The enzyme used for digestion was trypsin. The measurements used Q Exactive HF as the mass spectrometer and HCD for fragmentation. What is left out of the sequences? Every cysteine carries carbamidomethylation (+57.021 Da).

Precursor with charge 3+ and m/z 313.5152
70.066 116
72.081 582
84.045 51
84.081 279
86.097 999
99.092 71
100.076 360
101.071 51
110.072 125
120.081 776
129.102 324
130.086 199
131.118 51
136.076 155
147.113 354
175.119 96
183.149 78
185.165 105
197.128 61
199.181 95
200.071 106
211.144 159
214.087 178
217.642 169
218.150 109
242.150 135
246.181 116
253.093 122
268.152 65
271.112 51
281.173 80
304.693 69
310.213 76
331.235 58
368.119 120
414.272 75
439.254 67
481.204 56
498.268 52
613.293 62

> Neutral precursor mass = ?
First m/z − 1.00728, then × 3: 937.524 Da.

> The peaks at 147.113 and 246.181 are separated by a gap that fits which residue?
Spacing 99.068 -> valine (V), residue mass 99.068.

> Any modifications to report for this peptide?
No modification to report.

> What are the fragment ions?
ion	m/z
imm(L/I)	86.097
imm(V)	72.081
y1	147.113
y1-H2O	129.102
imm(K-NH3)	84.081
y1-NH3	130.086
imm(H)	110.072
internal DHD	368.119
y2	246.181
a2	185.165
y5	613.293
internal LDHD	481.204
y4	498.268

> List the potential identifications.
VLLDHDVK (confidence 0.99)

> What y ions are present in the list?
y1, y2, y4 and y5.

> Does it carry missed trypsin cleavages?
None were missed.

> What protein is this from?
Uridine kinase (CELE_F19B6.1, H2L2A8, Caenorhabditis elegans), residues 493 to 500.

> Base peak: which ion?
The peak at m/z 86.097 comes from imm(L/I), that is, the immonium ion of leucine or isoleucine.